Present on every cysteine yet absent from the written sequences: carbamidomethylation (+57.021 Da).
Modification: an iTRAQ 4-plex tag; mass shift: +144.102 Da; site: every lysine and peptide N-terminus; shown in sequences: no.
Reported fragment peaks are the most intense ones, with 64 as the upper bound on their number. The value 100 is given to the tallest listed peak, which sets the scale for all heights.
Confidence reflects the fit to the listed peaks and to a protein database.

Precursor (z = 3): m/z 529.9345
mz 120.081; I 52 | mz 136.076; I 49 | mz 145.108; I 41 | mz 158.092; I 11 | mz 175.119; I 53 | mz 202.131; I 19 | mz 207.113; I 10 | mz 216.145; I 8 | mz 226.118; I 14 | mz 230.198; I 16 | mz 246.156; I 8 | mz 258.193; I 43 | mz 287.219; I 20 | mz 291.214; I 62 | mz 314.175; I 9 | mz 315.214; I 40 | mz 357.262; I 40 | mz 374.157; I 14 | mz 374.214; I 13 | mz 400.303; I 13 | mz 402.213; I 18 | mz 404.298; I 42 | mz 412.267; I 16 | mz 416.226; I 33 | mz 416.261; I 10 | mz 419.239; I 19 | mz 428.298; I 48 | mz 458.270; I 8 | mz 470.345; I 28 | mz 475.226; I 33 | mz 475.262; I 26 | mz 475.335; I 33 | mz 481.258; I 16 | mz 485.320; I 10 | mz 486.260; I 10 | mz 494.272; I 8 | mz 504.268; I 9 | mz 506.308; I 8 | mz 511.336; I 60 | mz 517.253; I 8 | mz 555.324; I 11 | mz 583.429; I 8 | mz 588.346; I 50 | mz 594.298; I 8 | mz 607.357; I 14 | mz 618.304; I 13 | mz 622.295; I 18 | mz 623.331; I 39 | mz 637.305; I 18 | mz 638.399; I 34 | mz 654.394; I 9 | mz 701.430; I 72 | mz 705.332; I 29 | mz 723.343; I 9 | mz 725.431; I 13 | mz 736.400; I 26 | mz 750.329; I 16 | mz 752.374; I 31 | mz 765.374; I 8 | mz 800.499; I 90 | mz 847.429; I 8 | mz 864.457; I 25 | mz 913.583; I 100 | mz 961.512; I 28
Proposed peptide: DSQFTLEGFPFR (0.99)
Modified residues: only the fixed ones | Calculated mass: 1586.7851 Da | Error: -2.2 ppm | Matched intensity: 22% | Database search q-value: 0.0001 | Protein: Beta-galactosidase (Gm1110, Q0Q237) | Protein positions: 53-64 | Order taken from the database: D1-Q3, G8-F9, P10-F11
Annotated peaks:
120.081	imm(F)
145.108	intact tag
158.092	y1-NH3
175.119	y1
402.213	y3-NH3
419.239	y3
475.226	b3
594.298	a4
622.295	b4
623.331	y5
705.332	b5-H2O
723.343	b5
752.374	y6

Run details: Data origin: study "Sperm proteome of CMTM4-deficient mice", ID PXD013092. Sample: Mus musculus. Sample details: material: sperm; itraq mix: Cmtm4 knockout and wild type. Proteins were proteolysed with trypsin. Spectrometer: Q Exactive.